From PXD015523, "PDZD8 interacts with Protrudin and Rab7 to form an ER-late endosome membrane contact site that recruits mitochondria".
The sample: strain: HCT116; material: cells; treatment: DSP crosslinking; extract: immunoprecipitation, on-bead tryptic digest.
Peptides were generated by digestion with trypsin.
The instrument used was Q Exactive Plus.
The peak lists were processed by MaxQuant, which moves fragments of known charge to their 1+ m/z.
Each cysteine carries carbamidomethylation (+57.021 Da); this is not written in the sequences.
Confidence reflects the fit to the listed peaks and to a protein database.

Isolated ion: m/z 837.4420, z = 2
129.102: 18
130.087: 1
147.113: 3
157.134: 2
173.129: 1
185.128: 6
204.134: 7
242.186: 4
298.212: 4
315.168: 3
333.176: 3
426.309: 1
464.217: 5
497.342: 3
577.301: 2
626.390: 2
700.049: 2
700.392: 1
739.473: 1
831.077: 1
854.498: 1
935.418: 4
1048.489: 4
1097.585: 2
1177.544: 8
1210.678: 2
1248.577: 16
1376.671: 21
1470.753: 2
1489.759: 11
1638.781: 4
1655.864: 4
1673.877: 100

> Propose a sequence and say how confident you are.
ALIKAELDNELMEGK, 99%

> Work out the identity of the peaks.
p = 1673.877; y12 = 1376.671; y1-H2O = 129.102; y11 = 1248.577; y13 = 1489.759; y10 = 1177.544; y2 = 204.134; b2 = 185.128; y4 = 464.217; IK internal = 242.186; y9 = 1048.489; y8 = 935.418; b3 = 298.212; b5 = 497.342; y3 = 333.176; y3-H2O = 315.168; y1 = 147.113; a2 = 157.134; b6 = 626.390; b10 = 1097.585; b13 = 1470.753; b11 = 1210.678; y5 = 577.301; b8 = 854.498; y1-NH3 = 130.087; b7 = 739.473; b4 = 426.309

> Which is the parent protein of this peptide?
Serine/threonine-protein kinase PRP4 homolog (PRP4K, Q13523), residues 114 to 128.

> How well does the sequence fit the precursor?
Theoretical m/z = 837.4426, thus error = -0.7 ppm.

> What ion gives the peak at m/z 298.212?
Peak m/z 298.212 -> b3: the first 3 residues (ALI), charge 1+.

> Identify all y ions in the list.
y1, y2, y3, y4, y5, y8, y9, y10, y11, y12 and y13.